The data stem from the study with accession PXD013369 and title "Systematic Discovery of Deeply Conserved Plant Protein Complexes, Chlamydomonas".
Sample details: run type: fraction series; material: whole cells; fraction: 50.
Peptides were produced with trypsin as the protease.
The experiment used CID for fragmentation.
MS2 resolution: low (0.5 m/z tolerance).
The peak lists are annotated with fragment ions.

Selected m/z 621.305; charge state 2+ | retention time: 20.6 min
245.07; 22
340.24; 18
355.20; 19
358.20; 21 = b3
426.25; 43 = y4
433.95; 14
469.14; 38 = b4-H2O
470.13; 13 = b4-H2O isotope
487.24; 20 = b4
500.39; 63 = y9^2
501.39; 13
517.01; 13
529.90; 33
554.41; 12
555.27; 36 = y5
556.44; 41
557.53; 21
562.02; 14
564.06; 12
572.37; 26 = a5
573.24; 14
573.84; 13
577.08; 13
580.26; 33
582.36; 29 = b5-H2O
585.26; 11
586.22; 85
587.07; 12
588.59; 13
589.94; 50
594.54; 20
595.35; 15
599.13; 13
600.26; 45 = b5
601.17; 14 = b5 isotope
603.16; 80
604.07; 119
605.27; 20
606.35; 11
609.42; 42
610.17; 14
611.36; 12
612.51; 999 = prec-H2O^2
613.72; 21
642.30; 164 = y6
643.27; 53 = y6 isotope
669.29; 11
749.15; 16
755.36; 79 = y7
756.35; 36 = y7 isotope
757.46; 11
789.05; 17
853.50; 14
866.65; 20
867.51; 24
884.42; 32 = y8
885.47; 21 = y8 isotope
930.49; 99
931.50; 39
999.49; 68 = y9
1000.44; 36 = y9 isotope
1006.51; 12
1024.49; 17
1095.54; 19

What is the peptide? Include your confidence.
ELDELSEAHAK
Confidence: 99%
Alternative assignments: none

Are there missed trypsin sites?
There are none.